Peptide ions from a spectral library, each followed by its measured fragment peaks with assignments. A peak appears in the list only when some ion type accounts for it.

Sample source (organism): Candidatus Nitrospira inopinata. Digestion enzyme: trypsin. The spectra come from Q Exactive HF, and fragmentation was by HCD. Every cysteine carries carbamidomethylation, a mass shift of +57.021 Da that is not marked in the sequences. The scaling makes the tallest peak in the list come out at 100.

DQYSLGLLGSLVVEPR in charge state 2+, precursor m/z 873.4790
1502.860 <10%> y14
1339.798 <30%> y13
1252.765 <21%> y12
1139.681 <88%> y11
1082.659 <20%> y10
969.574 <64%> y9
890.464 <3%> b8
856.490 <100%> y8
838.483 <3%> y8-H2O
799.469 <17%> y7
777.380 <8%> b7
759.367 <7%> b7-H2O
749.385 <3%> a7
712.437 <10%> y6
664.295 <7%> b6
646.283 <6%> b6-H2O
599.352 <17%> y5
589.263 <5%> b5-H2O
500.284 <14%> y4
494.189 <8%> b4
476.179 <21%> b4-H2O
407.157 <14%> b3
401.215 <18%> y3
389.147 <4%> b3-H2O
383.205 <3%> y3-H2O
379.162 <3%> a3
371.229 <3%> internal-SLGL
292.129 <3%> internal-QY
272.172 <77%> y2
258.145 <4%> internal-SLG
255.146 <8%> y2-NH3
251.103 <5%> internal-YS
244.093 <74%> b2
227.103 <3%> internal-EP
227.067 <10%> b2-NH3
226.083 <6%> b2-H2O
223.108 <3%> internal-YS-CO
216.098 <4%> a2
201.124 <3%> internal-SL
175.119 <11%> y1
136.076 <12%> imm(Y)
Confidence: high, 99%

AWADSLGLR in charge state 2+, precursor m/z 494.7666
917.483 <2%> y8
731.406 <100%> y7
714.381 <2%> y7-NH3
713.396 <4%> y7-H2O
660.369 <34%> y6
642.357 <1%> y6-H2O
545.341 <42%> y5
527.332 <2%> y5-H2O
458.309 <6%> y4
450.733 <6%> y8-NH3²⁺
441.283 <1%> y4-NH3
345.225 <10%> y3
329.161 <2%> b3
328.198 <6%> y3-NH3
288.204 <2%> y2
274.104 <2%> internal-ADS
271.177 <2%> y2-NH3
258.124 <47%> b2
230.129 <59%> a2
175.119 <16%> y1
171.113 <1%> internal-LG
159.092 <14%> imm(W)
158.093 <2%> y1-NH3
112.088 <1%> imm(R-NH3)
86.097 <11%> imm(L/I)
Confidence: high, 99%

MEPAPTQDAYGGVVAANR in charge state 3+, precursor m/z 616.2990
1218.515 <8%> b12
1092.544 <10%> y11
977.519 <10%> y10
941.406 <16%> b9
906.481 <41%> y9
870.366 <7%> b8
743.417 <100%> y8
686.396 <34%> y7
629.376 <12%> y6
610.283 <23%> internal-PAPTQD
530.306 <99%> y5
513.232 <12%> internal-PTQDA
442.194 <31%> internal-PTQD
431.237 <81%> y4
429.181 <13%> b4
414.211 <7%> y4-NH3
367.197 <6%> internal-PAPT
360.200 <33%> y3
358.144 <7%> b3
343.175 <6%> y3-NH3
327.167 <11%> internal-PTQ
309.156 <9%> internal-PTQ-H2O
289.163 <7%> y2
278.115 <7%> internal-YGG
272.136 <9%> y2-NH3
261.091 <37%> b2
244.093 <9%> internal-QD
233.096 <28%> a2
214.119 <8%> internal-GGV
186.088 <6%> internal-AN
175.119 <36%> y1
171.113 <9%> internal-VA
169.098 <15%> internal-PA
141.103 <10%> internal-PA-CO
136.076 <81%> imm(Y)
Confidence: high, 99%

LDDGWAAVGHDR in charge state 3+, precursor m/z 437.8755
725.370 <95%> y7
708.345 <5%> y7-NH3
654.333 <70%> y6
583.296 <49%> y5
484.227 <74%> y4
467.201 <6%> y4-NH3
447.716 <7%> y8-NH3²⁺
430.174 <9%> internal-DGWA
427.206 <10%> y3
363.189 <11%> y7²⁺
359.137 <14%> internal-DGW
327.670 <7%> y6²⁺
315.146 <8%> internal-GWA
292.151 <6%> y5²⁺
290.147 <9%> y2
288.083 <9%> internal-DDG
244.109 <16%> internal-GW
242.617 <7%> y4²⁺
231.062 <10%> internal-DD
229.119 <17%> b2
216.114 <12%> internal-GW-CO
201.124 <39%> a2
195.088 <7%> internal-GH
175.119 <74%> y1
159.092 <100%> imm(W)
112.087 <7%> imm(R-NH3)
110.072 <19%> imm(H)
Confidence: high, 99%